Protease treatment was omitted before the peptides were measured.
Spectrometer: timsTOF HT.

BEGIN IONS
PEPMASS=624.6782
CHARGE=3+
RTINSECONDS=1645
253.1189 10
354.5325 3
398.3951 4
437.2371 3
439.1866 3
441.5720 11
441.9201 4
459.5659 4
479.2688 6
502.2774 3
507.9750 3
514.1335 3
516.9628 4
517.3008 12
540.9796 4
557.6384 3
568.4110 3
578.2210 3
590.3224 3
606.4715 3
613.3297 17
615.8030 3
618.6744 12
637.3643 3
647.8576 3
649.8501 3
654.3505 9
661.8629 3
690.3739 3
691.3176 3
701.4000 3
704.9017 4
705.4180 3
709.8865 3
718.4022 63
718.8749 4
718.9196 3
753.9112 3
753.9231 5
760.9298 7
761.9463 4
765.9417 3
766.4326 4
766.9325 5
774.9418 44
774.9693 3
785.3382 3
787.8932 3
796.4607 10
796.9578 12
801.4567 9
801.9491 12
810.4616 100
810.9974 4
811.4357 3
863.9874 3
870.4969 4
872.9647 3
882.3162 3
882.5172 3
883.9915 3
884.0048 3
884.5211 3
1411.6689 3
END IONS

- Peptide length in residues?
  17 amino acid residues.

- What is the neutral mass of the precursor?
  Applying (m/z − 1.00728) × 3 yields 1871.013 Da.

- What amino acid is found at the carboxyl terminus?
  Serine, S.

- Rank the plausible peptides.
  KHTSSLKVTNEPILAFS 0.99

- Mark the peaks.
  y2: 253.1189
y4: 437.2371
b11 2+: 613.3297
prec-H2O 3+: 618.6744
b6: 654.3505
b12 2+: 661.8629
y13 2+: 709.8865
b13 2+: 718.4022
b14-H2O 2+: 765.9417
b14-NH3 2+: 766.4326
b14-NH3 2+ M+1: 766.9325
b14 2+: 774.9418
b15-H2O 2+: 801.4567
b15-NH3 2+: 801.9491
b15 2+: 810.4616
b16 2+: 883.9915